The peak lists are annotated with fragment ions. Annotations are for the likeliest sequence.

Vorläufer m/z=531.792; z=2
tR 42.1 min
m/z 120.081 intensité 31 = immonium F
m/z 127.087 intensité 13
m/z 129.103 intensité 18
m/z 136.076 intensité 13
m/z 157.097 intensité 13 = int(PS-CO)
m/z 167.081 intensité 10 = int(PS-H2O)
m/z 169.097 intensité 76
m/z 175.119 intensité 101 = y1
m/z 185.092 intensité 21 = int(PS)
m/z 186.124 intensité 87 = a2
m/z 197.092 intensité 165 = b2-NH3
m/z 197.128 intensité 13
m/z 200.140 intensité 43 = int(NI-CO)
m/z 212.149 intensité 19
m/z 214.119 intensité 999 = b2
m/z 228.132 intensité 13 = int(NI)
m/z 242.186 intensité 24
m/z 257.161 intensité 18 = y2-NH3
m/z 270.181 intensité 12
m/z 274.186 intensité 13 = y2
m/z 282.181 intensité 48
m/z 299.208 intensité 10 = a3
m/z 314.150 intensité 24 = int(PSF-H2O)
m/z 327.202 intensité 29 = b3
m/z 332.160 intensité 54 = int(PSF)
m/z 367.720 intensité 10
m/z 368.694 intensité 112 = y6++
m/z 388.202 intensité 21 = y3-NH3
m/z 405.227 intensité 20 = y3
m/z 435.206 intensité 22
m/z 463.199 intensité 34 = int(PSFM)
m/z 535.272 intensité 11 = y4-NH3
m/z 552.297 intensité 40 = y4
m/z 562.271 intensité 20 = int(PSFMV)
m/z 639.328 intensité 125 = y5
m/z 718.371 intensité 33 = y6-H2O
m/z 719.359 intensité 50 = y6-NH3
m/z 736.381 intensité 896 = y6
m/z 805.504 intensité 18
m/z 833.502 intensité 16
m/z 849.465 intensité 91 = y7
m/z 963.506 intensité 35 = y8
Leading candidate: VNIPSFMVR
How sure: 99%
Also possible: none close
Mods: none; Chemical formula: C48H79N13O12S; Explained intensity: 91%; Bond coverage: 8 of 8; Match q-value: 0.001; Stretches of unproven order: none

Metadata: Biological source: Saccharomyces cerevisiae. Enzyme used for proteolysis: trypsin. MS/MS on Q Exactive HF, fragmentation by HCD.